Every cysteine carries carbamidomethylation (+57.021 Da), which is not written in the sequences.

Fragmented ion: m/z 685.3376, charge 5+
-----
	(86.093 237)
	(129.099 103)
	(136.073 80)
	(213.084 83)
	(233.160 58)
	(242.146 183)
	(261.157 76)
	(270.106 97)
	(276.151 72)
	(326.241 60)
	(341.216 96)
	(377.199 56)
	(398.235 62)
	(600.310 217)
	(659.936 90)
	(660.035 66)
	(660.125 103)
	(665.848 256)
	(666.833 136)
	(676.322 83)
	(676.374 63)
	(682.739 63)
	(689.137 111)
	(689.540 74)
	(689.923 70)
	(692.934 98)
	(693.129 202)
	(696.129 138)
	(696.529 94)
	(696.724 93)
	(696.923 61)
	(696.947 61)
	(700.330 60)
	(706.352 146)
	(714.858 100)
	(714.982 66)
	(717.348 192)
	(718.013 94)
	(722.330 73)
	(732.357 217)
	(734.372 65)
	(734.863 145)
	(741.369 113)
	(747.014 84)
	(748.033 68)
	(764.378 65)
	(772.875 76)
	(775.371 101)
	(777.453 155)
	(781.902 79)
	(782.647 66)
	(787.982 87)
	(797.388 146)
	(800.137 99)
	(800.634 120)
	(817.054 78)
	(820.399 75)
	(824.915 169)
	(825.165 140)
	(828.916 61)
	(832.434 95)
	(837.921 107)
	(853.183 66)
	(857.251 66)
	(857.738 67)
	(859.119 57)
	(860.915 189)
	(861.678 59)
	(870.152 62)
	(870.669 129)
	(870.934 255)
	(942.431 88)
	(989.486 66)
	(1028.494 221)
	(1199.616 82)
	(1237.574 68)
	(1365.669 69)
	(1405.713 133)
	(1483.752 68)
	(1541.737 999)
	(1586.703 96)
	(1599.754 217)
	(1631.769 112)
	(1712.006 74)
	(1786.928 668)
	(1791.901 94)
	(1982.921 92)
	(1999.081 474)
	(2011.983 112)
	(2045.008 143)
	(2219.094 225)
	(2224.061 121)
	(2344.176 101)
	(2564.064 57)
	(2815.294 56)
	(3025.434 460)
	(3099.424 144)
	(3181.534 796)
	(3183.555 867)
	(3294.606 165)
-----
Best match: GAIVGPDISQLNFIVTQYGPDPLEKPEETKE plus a calcium ion in place of two protons (+37.947 Da), site not determined
Confidence in the match: tentative
Ions assigned: 1541.737 -> y27^2+, 3181.534 -> y28, 3025.434 -> y26, 1028.494 -> y18-NH3^2+, 600.310 -> y10^2+, 242.146 -> b3, 3294.606 -> y29, 706.352 -> y12^2+, 734.863 -> y13^2+, 2224.061 -> b21, 1631.769 -> y14, 2011.983 -> b19, 270.106 -> int. GPD, 341.216 -> b4, 1791.901 -> b17, 1199.616 -> y10, 136.073 -> immonium Y, 276.151 -> y2, 989.486 -> y8, 398.235 -> b5, 377.199 -> y3

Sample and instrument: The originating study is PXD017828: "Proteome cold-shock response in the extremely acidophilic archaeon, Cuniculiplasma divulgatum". This sample is of Cuniculiplasma divulgatum origin. The study asks how the acidophilic archaeon Cuniculiplasma divulgatum responds to a short cold shock. Triplicate exponential cultures grown at 37 °C were split; one half was placed at 0 °C for 3 h while the other half stayed at 37 °C, and intracellular proteomes were compared by label-free quantification. Experimental condition: strain: S5 (JCM 30642T); material: cells; medium: modified DSMZ medium 88. The protease used was trypsin.